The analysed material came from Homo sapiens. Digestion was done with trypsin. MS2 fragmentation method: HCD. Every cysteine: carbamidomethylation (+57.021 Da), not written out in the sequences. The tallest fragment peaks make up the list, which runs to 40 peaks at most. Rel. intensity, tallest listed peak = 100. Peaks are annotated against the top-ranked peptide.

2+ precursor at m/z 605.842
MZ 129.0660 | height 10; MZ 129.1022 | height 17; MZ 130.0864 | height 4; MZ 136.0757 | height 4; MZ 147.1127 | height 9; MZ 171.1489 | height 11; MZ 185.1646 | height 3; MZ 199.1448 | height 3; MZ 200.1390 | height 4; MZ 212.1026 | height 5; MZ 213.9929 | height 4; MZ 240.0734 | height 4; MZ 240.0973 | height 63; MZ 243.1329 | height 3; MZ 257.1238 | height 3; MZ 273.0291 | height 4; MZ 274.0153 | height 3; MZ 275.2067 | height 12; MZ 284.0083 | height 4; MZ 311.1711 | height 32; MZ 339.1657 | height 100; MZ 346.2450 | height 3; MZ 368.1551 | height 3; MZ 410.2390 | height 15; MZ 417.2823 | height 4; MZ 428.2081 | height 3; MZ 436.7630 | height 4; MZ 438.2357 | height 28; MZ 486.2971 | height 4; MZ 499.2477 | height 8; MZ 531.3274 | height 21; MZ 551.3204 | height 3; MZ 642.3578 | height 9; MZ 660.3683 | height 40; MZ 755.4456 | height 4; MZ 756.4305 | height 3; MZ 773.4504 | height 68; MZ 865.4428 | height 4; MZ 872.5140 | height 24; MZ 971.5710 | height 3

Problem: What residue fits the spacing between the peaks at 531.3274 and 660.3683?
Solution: Peak-to-peak difference 129.0409; matches glutamate (E), residue mass 129.0426.

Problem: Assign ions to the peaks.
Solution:
147.1127 y(1) +K
275.2067 y(2) +K
346.2450 y(3) +A
417.2823 y(4) +A
531.3274 y(5) +N
660.3683 y(6) +E
773.4504 y(7) +L
872.5140 y(8) +V
436.7630 y(8)(2+)
486.2971 y(9)(2+) +V
240.0973 b(2) +(pyro)-QQ
339.1657 b(3) +V
438.2357 b(4) +V
551.3204 b(5) +L
865.4428 b(8) +ENA
129.1022 y(1)-18
130.0864 y(1)-17
642.3578 y(6)-18
755.4456 y(7)-18
756.4305 y(7)-17
212.1026 a(2)
311.1711 a(3)
410.2390 a(4)
171.1489 int(VV-28)
199.1448 int(VV)
200.1390 int(AK)
243.1329 int(LE)
257.1238 int(NAA)

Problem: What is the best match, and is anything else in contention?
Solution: (pyro)-QQVVLENAAKK [99%]

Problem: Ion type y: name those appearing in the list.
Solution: y1, y2, y3, y4, y5, y6, y7, y8 and y9.

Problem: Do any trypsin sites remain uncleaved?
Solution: No cut occurred after K10, so the count is 1.

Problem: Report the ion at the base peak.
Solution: m/z 339.1657 represents b(3), namely the first 3 residues (QQV), charge 1+.